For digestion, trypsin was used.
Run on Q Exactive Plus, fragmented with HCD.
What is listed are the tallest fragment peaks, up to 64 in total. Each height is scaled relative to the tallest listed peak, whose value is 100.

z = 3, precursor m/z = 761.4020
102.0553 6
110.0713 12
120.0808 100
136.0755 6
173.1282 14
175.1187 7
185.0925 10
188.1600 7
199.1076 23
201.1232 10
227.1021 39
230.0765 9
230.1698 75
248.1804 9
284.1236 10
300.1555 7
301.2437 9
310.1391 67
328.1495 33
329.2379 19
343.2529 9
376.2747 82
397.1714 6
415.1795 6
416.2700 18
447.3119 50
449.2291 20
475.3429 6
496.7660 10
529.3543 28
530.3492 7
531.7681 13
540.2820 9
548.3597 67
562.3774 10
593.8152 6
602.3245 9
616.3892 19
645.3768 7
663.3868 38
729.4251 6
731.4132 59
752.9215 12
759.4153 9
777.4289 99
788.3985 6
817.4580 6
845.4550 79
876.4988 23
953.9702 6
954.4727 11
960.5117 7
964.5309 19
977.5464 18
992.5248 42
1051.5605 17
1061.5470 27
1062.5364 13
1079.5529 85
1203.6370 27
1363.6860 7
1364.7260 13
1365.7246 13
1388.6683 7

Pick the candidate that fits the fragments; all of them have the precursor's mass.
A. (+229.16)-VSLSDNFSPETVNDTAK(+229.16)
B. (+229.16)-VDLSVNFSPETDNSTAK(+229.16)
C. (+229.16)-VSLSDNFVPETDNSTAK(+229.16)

(+229.16)-VSLSDNFSPETVNDTAK(+229.16), listed as A. Totals of matched b and y ions: 17 for A, 4 for B and 10 for C.

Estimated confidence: 0.99
Annotation: 102.0553 imm. E, 120.0808 imm. F, 173.1282 int. SL-CO, 185.0925 int. SP, 199.1076 int. PE-CO, 201.1232 int. SL, 227.1021 int. PE, 230.0765 int. DN, 230.1698 intact tag, 301.2437 a1, 310.1391 int. PET-H2O, 328.1495 int. PET, 329.2379 b1, 376.2747 y1, 415.1795 int. SPET, 416.2700 b2, 447.3119 y2, 529.3543 b3, 530.3492 y3-H2O, 548.3597 y3, 593.8152 y9-NH3(2+), 602.3245 y9(2+), 616.3892 b4, 645.3768 y4-H2O, 663.3868 y4, 731.4132 b5, 759.4153 y5-H2O, 777.4289 y5, 817.4580 a6, 845.4550 b6, 876.4988 y6, 960.5117 y7-NH3, 964.5309 a7, 977.5464 y7, 992.5248 b7, 1051.5605 a8, 1061.5470 b8-H2O, 1062.5364 b8-NH3, 1079.5529 b8, 1203.6370 y9